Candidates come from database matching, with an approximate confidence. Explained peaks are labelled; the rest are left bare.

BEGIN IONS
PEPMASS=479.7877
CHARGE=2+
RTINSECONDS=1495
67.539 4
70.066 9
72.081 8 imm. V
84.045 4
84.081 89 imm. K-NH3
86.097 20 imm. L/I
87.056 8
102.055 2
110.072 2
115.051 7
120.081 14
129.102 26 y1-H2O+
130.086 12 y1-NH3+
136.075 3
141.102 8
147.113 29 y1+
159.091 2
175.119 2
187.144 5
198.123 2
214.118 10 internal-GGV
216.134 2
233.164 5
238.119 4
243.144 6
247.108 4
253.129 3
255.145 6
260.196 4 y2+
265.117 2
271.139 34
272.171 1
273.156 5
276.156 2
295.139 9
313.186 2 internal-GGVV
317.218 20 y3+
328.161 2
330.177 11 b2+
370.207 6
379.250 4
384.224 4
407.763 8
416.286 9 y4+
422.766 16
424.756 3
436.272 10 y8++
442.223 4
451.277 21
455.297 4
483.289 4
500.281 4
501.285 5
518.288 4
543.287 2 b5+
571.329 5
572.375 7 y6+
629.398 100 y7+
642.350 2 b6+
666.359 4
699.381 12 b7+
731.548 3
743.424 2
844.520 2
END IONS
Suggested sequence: SK(gg)GGVVGIK
Confidence in the match: secure
Modifications: a diglycine remnant of ubiquitin on K2
Formula: C41H75N13O13
Calculated mass: 957.5607 Da
Error: +0.1 ppm
Bonds covered: 7 of 8
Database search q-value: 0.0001
Residues whose order the peaks leave open: G4-V5

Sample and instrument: Organism(s): Mus musculus. The sample: material: macrophages; treatment: lipopolysaccharide; extract: K-ε-GG ubiquitin remnant peptide enrichment. Protein cleavage by trypsin. Fragmentation was carried out by HCD, with Q Exactive as the instrument.